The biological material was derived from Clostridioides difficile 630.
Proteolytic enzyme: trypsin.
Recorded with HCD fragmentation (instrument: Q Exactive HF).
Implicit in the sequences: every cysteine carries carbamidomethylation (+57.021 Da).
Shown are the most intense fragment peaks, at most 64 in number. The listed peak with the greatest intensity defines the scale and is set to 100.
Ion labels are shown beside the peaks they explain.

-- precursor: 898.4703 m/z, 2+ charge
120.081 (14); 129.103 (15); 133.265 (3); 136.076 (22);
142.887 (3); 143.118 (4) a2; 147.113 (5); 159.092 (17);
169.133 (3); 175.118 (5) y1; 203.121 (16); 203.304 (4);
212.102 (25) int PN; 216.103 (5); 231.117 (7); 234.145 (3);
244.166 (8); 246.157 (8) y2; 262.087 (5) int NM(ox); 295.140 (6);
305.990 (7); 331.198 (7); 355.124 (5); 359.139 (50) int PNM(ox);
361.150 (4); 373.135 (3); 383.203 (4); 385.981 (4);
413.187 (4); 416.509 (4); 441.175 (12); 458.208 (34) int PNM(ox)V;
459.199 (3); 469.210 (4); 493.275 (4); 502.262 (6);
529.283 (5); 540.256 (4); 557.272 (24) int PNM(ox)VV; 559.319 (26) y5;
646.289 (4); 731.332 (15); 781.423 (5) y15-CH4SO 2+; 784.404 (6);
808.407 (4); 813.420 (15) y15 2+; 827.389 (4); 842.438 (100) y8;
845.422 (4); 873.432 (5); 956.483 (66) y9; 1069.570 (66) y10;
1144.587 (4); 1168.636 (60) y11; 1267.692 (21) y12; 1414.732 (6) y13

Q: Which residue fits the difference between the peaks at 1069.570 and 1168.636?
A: The residue mass of valine (V) is 99.068, which matches the gap of 99.066.

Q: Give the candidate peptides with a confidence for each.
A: GIPNM(ox)VVLNPADALEAR (secure)

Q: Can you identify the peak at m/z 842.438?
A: m/z 842.438, ion y8, the last 8 residues (PADALEAR), charge 1+.

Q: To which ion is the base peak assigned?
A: Ion y8 is the peak at m/z 842.438: the last 8 residues (PADALEAR), charge 1+.